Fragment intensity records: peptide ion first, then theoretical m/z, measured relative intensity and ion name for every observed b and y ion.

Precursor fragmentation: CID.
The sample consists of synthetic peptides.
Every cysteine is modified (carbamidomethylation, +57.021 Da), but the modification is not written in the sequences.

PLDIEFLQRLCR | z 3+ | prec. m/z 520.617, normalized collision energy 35
moz 175.119; abundance 0.01; annotation y1
moz 211.144; abundance 0.05; annotation b2
moz 302.671; abundance 0.01; annotation y4++
moz 326.171; abundance 0.06; annotation b3
moz 335.150; abundance 0.01; annotation y2
moz 366.700; abundance 0.01; annotation y5++
moz 423.242; abundance 0.02; annotation y6++
moz 439.255; abundance 0.01; annotation b4
moz 448.234; abundance 0.01; annotation y3
moz 496.777; abundance 0.07; annotation y7++
moz 556.809; abundance 0.01; annotation b9++
moz 561.298; abundance 0.10; annotation y8++
moz 568.298; abundance 0.02; annotation b5
moz 604.335; abundance 0.01; annotation y4
moz 613.351; abundance 0.01; annotation b10++
moz 617.840; abundance 0.14; annotation y9++
moz 675.353; abundance 1.00; annotation y10++
moz 693.366; abundance 0.01; annotation b11++
moz 715.366; abundance 0.01; annotation b6
moz 731.895; abundance 0.50; annotation y11++
moz 732.393; abundance 0.50; annotation y5
moz 828.450; abundance 0.01; annotation b7
moz 845.477; abundance 0.01; annotation y6
moz 956.509; abundance 0.01; annotation b8
moz 1112.610; abundance 0.01; annotation b9
moz 1121.588; abundance 0.01; annotation y8
moz 1225.694; abundance 0.01; annotation b10

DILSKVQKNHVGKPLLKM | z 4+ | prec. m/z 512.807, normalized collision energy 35
moz 150.058; abundance 0.04; annotation y1
moz 196.122; abundance 0.01; annotation y3++
moz 229.118; abundance 0.57; annotation b2
moz 243.828; abundance 0.02; annotation y6+++
moz 278.153; abundance 0.07; annotation y2
moz 279.168; abundance 0.02; annotation b5++
moz 301.191; abundance 0.24; annotation y5++
moz 304.855; abundance 0.03; annotation b8+++
moz 328.703; abundance 0.03; annotation b6++
moz 342.202; abundance 0.13; annotation b3
moz 342.870; abundance 0.04; annotation b9+++
moz 365.238; abundance 0.10; annotation y6++
moz 379.558; abundance 0.10; annotation y10+++
moz 391.237; abundance 0.07; annotation y3
moz 393.749; abundance 0.06; annotation y7++
moz 421.579; abundance 0.11; annotation b11+++
moz 422.257; abundance 0.10; annotation y11+++
moz 429.234; abundance 0.14; annotation b4
moz 440.586; abundance 0.30; annotation b12+++
moz 443.283; abundance 0.17; annotation y8++
moz 464.943; abundance 0.08; annotation y12+++
moz 483.284; abundance 0.32; annotation b13+++
moz 497.966; abundance 0.20; annotation y13+++
moz 504.321; abundance 0.82; annotation y4
moz 513.801; abundance 0.01; annotation b9++
moz 515.635; abundance 0.01; annotation b14+++
moz 540.664; abundance 0.17; annotation y14+++
moz 553.330; abundance 0.07; annotation b15+++
moz 568.834; abundance 0.07; annotation y10++
moz 582.330; abundance 0.14; annotation b10++
moz 601.374; abundance 0.96; annotation y5
moz 633.723; abundance 1.00; annotation b17+++
moz 645.064; abundance 0.18; annotation y17+++
moz 656.398; abundance 0.07; annotation b6
moz 660.375; abundance 0.12; annotation b12++
moz 696.911; abundance 0.12; annotation y12++
moz 724.423; abundance 0.35; annotation b13++
moz 729.469; abundance 0.09; annotation y6
moz 746.445; abundance 0.20; annotation y13++
moz 772.949; abundance 0.13; annotation b14++
moz 784.456; abundance 0.03; annotation b7
moz 786.491; abundance 0.23; annotation y7
moz 810.493; abundance 0.04; annotation y14++
moz 829.491; abundance 0.02; annotation b15++
moz 854.009; abundance 0.01; annotation y15++
moz 885.559; abundance 0.06; annotation y8
moz 886.033; abundance 0.06; annotation b16++
moz 910.551; abundance 0.01; annotation y16++
moz 912.551; abundance 0.03; annotation b8
moz 1022.618; abundance 0.01; annotation y9
moz 1136.661; abundance 0.01; annotation y10
moz 1163.653; abundance 0.01; annotation b10
moz 1262.722; abundance 0.01; annotation b11

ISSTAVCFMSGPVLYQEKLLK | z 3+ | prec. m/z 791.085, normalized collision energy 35
moz 251.192; abundance 0.01; annotation y4++
moz 260.197; abundance 0.02; annotation y2
moz 288.155; abundance 0.02; annotation b3
moz 373.281; abundance 0.03; annotation y3
moz 389.203; abundance 0.04; annotation b4
moz 460.240; abundance 0.08; annotation b5
moz 461.274; abundance 0.04; annotation y7++
moz 501.376; abundance 0.04; annotation y4
moz 517.816; abundance 0.03; annotation y8++
moz 559.309; abundance 0.07; annotation b6
moz 567.350; abundance 0.02; annotation y9++
moz 630.419; abundance 0.03; annotation y5
moz 644.387; abundance 0.14; annotation y11++
moz 753.423; abundance 0.20; annotation y13++
moz 758.477; abundance 0.07; annotation y6
moz 826.958; abundance 0.26; annotation y14++
moz 866.408; abundance 0.04; annotation b8
moz 906.973; abundance 0.83; annotation y15++
moz 921.540; abundance 0.06; annotation y7
moz 956.507; abundance 1.00; annotation y16++
moz 992.026; abundance 0.49; annotation y17++
moz 997.448; abundance 0.04; annotation b9
moz 999.987; abundance 0.04; annotation b18++
moz 1034.625; abundance 0.03; annotation y8
moz 1042.550; abundance 0.29; annotation y18++
moz 1056.529; abundance 0.09; annotation b19++
moz 1084.480; abundance 0.03; annotation b10
moz 1086.066; abundance 0.72; annotation y19++
moz 1113.071; abundance 0.16; annotation b20++
moz 1129.582; abundance 0.39; annotation y20++
moz 1133.693; abundance 0.01; annotation y9
moz 1141.502; abundance 0.03; annotation b11
moz 1230.746; abundance 0.02; annotation y10
moz 1238.554; abundance 0.01; annotation b12
moz 1287.767; abundance 0.01; annotation y11
moz 1337.623; abundance 0.01; annotation b13
moz 1374.799; abundance 0.01; annotation y12
moz 1450.707; abundance 0.01; annotation b14
moz 1505.840; abundance 0.01; annotation y13

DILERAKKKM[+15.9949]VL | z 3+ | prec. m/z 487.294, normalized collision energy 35
moz 229.118; abundance 0.12; annotation b2
moz 231.170; abundance 0.01; annotation y2
moz 314.177; abundance 0.01; annotation b5++
moz 317.701; abundance 0.02; annotation y5++
moz 342.202; abundance 0.02; annotation b3
moz 349.695; abundance 0.01; annotation b6++
moz 378.206; abundance 0.02; annotation y3
moz 413.743; abundance 0.01; annotation b7++
moz 417.267; abundance 0.02; annotation y7++
moz 471.245; abundance 0.01; annotation b4
moz 477.790; abundance 0.07; annotation b8++
moz 495.318; abundance 0.07; annotation y8++
moz 506.301; abundance 0.02; annotation y4
moz 541.838; abundance 0.05; annotation b9++
moz 559.839; abundance 0.22; annotation y9++
moz 615.355; abundance 0.04; annotation b10++
moz 616.381; abundance 1.00; annotation y10++
moz 627.346; abundance 0.01; annotation b5
moz 634.396; abundance 0.05; annotation y5
moz 664.890; abundance 0.07; annotation b11++
moz 672.923; abundance 0.02; annotation y11++
moz 698.383; abundance 0.01; annotation b6
moz 762.491; abundance 0.01; annotation y6
moz 826.478; abundance 0.02; annotation b7
moz 833.528; abundance 0.01; annotation y7
moz 954.573; abundance 0.01; annotation b8
moz 989.629; abundance 0.01; annotation y8
moz 1082.668; abundance 0.01; annotation b9

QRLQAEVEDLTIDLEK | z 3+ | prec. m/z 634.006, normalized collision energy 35
moz 195.123; abundance 0.01; annotation y3++
moz 252.637; abundance 0.01; annotation y4++
moz 276.155; abundance 0.09; annotation y2
moz 285.167; abundance 0.05; annotation b2
moz 299.177; abundance 0.04; annotation b5++
moz 309.179; abundance 0.02; annotation y5++
moz 363.698; abundance 0.08; annotation b6++
moz 389.239; abundance 0.15; annotation y3
moz 398.251; abundance 0.03; annotation b3
moz 413.233; abundance 0.29; annotation b7++
moz 416.245; abundance 0.03; annotation y7++
moz 477.754; abundance 0.46; annotation b8++
moz 504.266; abundance 0.39; annotation y4
moz 526.310; abundance 0.20; annotation b4
moz 535.267; abundance 0.56; annotation b9++
moz 538.280; abundance 0.21; annotation y9++
moz 591.809; abundance 1.00; annotation b10++
moz 597.347; abundance 0.34; annotation b5
moz 617.350; abundance 0.80; annotation y5
moz 642.333; abundance 0.16; annotation b11++
moz 652.335; abundance 0.06; annotation y11++
moz 698.875; abundance 0.17; annotation b12++
moz 718.398; abundance 0.72; annotation y6
moz 726.389; abundance 0.25; annotation b6
moz 751.883; abundance 0.10; annotation y13++
moz 756.389; abundance 0.14; annotation b13++
moz 808.425; abundance 0.17; annotation y14++
moz 812.931; abundance 0.20; annotation b14++
moz 825.458; abundance 0.47; annotation b7
moz 831.482; abundance 0.16; annotation y7
moz 877.452; abundance 0.37; annotation b15++
moz 886.475; abundance 0.11; annotation y15++
moz 946.509; abundance 0.31; annotation y8
moz 954.500; abundance 0.08; annotation b8
moz 1069.527; abundance 0.05; annotation b9
moz 1075.552; abundance 0.19; annotation y9
moz 1174.620; abundance 0.04; annotation y10
moz 1182.611; abundance 0.01; annotation b10
moz 1283.659; abundance 0.01; annotation b11
moz 1303.663; abundance 0.01; annotation y11

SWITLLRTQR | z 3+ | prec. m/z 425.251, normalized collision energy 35
moz 152.092; abundance 0.01; annotation y2++
moz 175.119; abundance 0.01; annotation y1
moz 274.119; abundance 0.22; annotation b2
moz 280.667; abundance 0.01; annotation y4++
moz 303.178; abundance 0.01; annotation y2
moz 337.209; abundance 0.01; annotation y5++
moz 387.203; abundance 0.02; annotation b3
moz 393.751; abundance 0.02; annotation y6++
moz 404.225; abundance 0.01; annotation y3
moz 435.763; abundance 0.01; annotation b7++
moz 444.275; abundance 0.11; annotation y7++
moz 488.250; abundance 0.01; annotation b4
moz 500.817; abundance 1.00; annotation y8++
moz 550.317; abundance 0.01; annotation b9++
moz 560.326; abundance 0.01; annotation y4
moz 593.856; abundance 0.02; annotation y9++
moz 601.334; abundance 0.01; annotation b5
moz 673.410; abundance 0.01; annotation y5
moz 714.419; abundance 0.01; annotation b6

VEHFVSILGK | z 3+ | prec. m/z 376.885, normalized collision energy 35
moz 147.113; abundance 0.04; annotation y1
moz 159.113; abundance 0.06; annotation y3++
moz 183.592; abundance 0.01; annotation b3++
moz 204.134; abundance 0.21; annotation y2
moz 215.655; abundance 0.07; annotation y4++
moz 229.118; abundance 0.03; annotation b2
moz 257.126; abundance 0.02; annotation b4++
moz 259.171; abundance 0.12; annotation y5++
moz 306.661; abundance 0.18; annotation b5++
moz 308.705; abundance 0.03; annotation y6++
moz 317.218; abundance 0.92; annotation y3
moz 350.177; abundance 0.13; annotation b6++
moz 366.177; abundance 0.11; annotation b3
moz 382.239; abundance 0.01; annotation y7++
moz 406.719; abundance 0.07; annotation b7++
moz 430.302; abundance 0.33; annotation y4
moz 450.769; abundance 0.17; annotation y8++
moz 463.261; abundance 0.03; annotation b8++
moz 491.771; abundance 0.01; annotation b9++
moz 513.246; abundance 0.18; annotation b4
moz 515.290; abundance 0.68; annotation y9++
moz 517.334; abundance 1.00; annotation y5
moz 612.314; abundance 0.17; annotation b5
moz 616.403; abundance 0.04; annotation y6
moz 699.346; abundance 0.17; annotation b6
moz 763.471; abundance 0.02; annotation y7
moz 812.430; abundance 0.07; annotation b7

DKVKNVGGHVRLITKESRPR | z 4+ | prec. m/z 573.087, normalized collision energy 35
moz 172.102; abundance 0.01; annotation b3++
moz 172.440; abundance 0.01; annotation y4+++
moz 175.119; abundance 0.09; annotation y1
moz 215.454; abundance 0.01; annotation y5+++
moz 236.150; abundance 0.01; annotation b4++
moz 244.129; abundance 0.14; annotation b2
moz 258.152; abundance 0.92; annotation y6+++
moz 258.156; abundance 0.92; annotation y4++
moz 266.820; abundance 0.01; annotation b8+++
moz 272.172; abundance 0.59; annotation y2
moz 291.835; abundance 0.01; annotation y7+++
moz 293.171; abundance 0.01; annotation b5++
moz 312.507; abundance 0.02; annotation b9+++
moz 322.677; abundance 0.05; annotation y5++
moz 329.530; abundance 0.01; annotation y8+++
moz 342.706; abundance 0.05; annotation b6++
moz 343.198; abundance 0.22; annotation b3
moz 367.224; abundance 0.02; annotation y9+++
moz 371.216; abundance 0.02; annotation b7++
moz 386.725; abundance 0.05; annotation y6++
moz 399.727; abundance 0.03; annotation b8++
moz 419.258; abundance 0.03; annotation y10+++
moz 428.273; abundance 0.03; annotation y3
moz 435.258; abundance 0.02; annotation b12+++
moz 437.249; abundance 0.06; annotation y7++
moz 452.281; abundance 0.07; annotation y11+++
moz 468.257; abundance 0.04; annotation b9++
moz 471.293; abundance 0.11; annotation b4
moz 493.791; abundance 0.08; annotation y8++
moz 497.967; abundance 0.13; annotation y12+++
moz 506.635; abundance 0.10; annotation b14+++
moz 515.305; abundance 0.23; annotation y4
moz 516.974; abundance 0.17; annotation y13+++
moz 535.981; abundance 0.83; annotation y14+++
moz 549.334; abundance 0.15; annotation b15+++
moz 569.004; abundance 0.01; annotation y15+++
moz 585.336; abundance 0.08; annotation b5
moz 592.348; abundance 0.11; annotation b16+++
moz 595.841; abundance 0.12; annotation b11++
moz 607.018; abundance 0.83; annotation y16+++
moz 621.358; abundance 0.27; annotation b17+++
moz 628.383; abundance 0.09; annotation y10++
moz 644.347; abundance 0.89; annotation y5
moz 649.717; abundance 1.00; annotation y17+++
moz 652.383; abundance 0.16; annotation b12++
moz 673.392; abundance 0.23; annotation b18+++
moz 705.743; abundance 0.09; annotation b19+++
moz 708.925; abundance 0.12; annotation b13++
moz 725.438; abundance 0.09; annotation y19+++
moz 741.425; abundance 0.09; annotation b7
moz 746.447; abundance 0.07; annotation y12++
moz 759.449; abundance 0.19; annotation b14++
moz 772.442; abundance 0.08; annotation y6
moz 774.958; abundance 0.05; annotation y13++
moz 798.447; abundance 0.06; annotation b8
moz 803.468; abundance 0.22; annotation y14++
moz 823.497; abundance 0.08; annotation b15++
moz 853.003; abundance 0.06; annotation y15++
moz 873.490; abundance 0.04; annotation y7
moz 888.018; abundance 0.52; annotation b16++
moz 910.024; abundance 0.16; annotation y16++
moz 931.534; abundance 0.01; annotation b17++
moz 935.506; abundance 0.01; annotation b9
moz 974.072; abundance 0.01; annotation y17++
moz 986.574; abundance 0.01; annotation y8
moz 1009.585; abundance 0.01; annotation b18++
moz 1023.606; abundance 0.01; annotation y18++
moz 1034.574; abundance 0.01; annotation b10
moz 1087.653; abundance 0.01; annotation y19++
moz 1099.658; abundance 0.01; annotation y9
moz 1190.675; abundance 0.01; annotation b11
moz 1303.759; abundance 0.01; annotation b12
moz 1416.843; abundance 0.01; annotation b13